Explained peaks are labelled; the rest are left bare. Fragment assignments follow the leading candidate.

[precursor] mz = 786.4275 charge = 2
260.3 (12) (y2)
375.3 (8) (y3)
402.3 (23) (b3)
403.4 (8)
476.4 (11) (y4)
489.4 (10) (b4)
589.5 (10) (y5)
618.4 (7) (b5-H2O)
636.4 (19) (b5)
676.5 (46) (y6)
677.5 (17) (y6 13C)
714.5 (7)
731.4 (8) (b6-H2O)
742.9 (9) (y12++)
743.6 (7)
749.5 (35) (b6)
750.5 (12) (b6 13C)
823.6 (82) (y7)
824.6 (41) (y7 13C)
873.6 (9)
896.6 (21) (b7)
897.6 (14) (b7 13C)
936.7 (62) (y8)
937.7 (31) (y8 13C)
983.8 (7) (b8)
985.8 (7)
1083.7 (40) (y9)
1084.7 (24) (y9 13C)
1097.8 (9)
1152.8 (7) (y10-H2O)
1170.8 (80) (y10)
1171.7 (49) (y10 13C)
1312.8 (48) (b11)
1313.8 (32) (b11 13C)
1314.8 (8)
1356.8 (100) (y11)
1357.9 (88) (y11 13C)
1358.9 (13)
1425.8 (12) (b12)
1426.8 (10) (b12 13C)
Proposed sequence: SKWSFLFSLTDLK [near certain]
PTMs: none | Elemental formula: C76H114N16O20 | Error: +0.6 ppm | Explained intensity: 93% | Bond coverage: 12 of 12 | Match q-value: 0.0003 | Source protein: TBC1 domain family member 15 (TBC1D15, Q8TC07) | Location: 124-136 | Observed mass: 1570.840 Da

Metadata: The sample is from Homo sapiens. Protease for the digest: trypsin. The mass spectrometer used for acquisition was LTQ Orbitrap Velos. Expect fragment mass errors of up to 0.5 m/z.